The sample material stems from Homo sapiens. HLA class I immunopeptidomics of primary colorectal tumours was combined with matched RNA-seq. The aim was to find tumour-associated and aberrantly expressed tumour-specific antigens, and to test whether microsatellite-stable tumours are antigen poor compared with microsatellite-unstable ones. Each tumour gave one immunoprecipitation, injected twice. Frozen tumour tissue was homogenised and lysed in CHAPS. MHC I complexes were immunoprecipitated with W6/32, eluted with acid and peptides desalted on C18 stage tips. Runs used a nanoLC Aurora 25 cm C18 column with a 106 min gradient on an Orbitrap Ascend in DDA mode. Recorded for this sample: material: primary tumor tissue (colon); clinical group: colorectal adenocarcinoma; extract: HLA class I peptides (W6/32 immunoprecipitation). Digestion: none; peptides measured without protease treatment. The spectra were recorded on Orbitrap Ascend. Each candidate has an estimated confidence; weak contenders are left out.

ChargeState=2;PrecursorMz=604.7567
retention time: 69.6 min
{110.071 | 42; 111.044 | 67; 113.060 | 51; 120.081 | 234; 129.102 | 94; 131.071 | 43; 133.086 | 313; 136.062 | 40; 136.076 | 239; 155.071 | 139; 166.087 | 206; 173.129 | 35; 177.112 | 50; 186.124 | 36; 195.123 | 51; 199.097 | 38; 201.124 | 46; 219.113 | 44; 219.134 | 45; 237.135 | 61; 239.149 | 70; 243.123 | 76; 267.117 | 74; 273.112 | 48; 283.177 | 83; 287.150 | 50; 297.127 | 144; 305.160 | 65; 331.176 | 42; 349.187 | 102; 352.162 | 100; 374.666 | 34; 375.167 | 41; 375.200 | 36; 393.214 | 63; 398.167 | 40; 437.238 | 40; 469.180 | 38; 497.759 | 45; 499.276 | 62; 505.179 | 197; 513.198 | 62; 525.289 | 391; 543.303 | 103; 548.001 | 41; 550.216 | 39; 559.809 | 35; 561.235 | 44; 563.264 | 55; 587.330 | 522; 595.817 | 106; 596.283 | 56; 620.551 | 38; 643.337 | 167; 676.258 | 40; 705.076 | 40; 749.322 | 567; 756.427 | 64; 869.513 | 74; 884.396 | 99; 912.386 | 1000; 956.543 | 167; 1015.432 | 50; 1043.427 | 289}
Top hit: VHDPNGEYMF (confidence 99%)
Modifications: none | Calculated monoisotopic mass: 1207.4968 Da | Mass error: +1.7 ppm | Explained intensity: 43% | Backbone bonds with an ion: 5 of 9 | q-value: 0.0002 | Source protein: Inducible T-cell costimulator (ICOS, Q9Y6W8) | Position in protein: 173-182 | Observed mass: 1207.499 Da | Residues whose order the peaks leave open: V1-H2, P4-E7
Peaks accounted for: 166.087 -> y1 +F, 297.127 -> y2 +M, 237.135 -> b2 +VH, 352.162 -> b3 +D, 749.322 -> b7, 375.167 -> b7^2+, 912.386 -> b8 +Y, 1043.427 -> b9 +M, 884.396 -> a8, 1015.432 -> a9, 398.167 -> int PNGE, 561.235 -> int PNGEY, 110.071 -> Imm-H, 120.081 -> Imm-F, 136.076 -> Imm-Y